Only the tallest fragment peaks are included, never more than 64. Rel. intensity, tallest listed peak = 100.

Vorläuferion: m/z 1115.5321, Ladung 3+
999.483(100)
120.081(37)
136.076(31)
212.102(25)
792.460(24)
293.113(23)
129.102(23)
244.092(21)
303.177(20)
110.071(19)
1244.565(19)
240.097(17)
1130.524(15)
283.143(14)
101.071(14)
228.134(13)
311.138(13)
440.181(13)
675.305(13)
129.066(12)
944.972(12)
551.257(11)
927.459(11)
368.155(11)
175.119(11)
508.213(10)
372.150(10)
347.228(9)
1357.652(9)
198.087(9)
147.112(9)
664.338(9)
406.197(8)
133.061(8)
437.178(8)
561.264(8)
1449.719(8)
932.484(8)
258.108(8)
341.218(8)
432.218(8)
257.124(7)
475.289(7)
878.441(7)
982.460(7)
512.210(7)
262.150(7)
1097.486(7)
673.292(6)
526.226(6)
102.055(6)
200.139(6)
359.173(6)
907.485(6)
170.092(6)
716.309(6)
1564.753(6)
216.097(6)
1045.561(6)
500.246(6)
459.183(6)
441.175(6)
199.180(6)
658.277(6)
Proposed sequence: DQQSAFYEILNM(ox)PNLN(deam)EEQRN(deam)GFIQSLK (0.75); or DQQSAFYEILNM(ox)PN(deam)LNEEQRN(deam)GFIQSLK (0.05)
Positional isomers that this scan does not fully resolve.
Neutral mass: 3343.574 Da
Peak assignments (top candidate): 101.071 [immonium Q], 102.055 [immonium E], 120.081 [immonium F], 129.102 [y1-H2O], 136.076 [immonium Y], 147.112 [y1], 216.097 [a2], 244.092 [b2], 341.218 [ILN internal], 347.228 [y3], 372.150 [b3], 406.197 [YEI internal], 440.181 [FYE internal], 441.175 [b4-H2O], 459.183 [b4], 475.289 [y4], 512.210 [b5-H2O], 792.460 [y7], 907.485 [y8], 944.972 [y16²⁺], 1449.719 [y12], 1564.753 [y13]

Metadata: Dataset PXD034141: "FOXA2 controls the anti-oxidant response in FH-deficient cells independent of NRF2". This one is from Mus musculus. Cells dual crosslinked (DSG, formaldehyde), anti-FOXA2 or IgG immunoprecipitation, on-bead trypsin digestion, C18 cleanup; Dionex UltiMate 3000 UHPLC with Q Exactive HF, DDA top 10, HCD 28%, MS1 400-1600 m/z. Sample conditions: strain: Fh1fl/fl cell line; material: cells; genotype: wild type (Fh1 floxed); treatment: normal IgG pull-down; time: 48 hours culture; extract: RIME immunoprecipitation, on-bead tryptic digest. The enzyme used for digestion was trypsin. For these measurements the instrument was Q Exactive HF and fragmentation was done by HCD.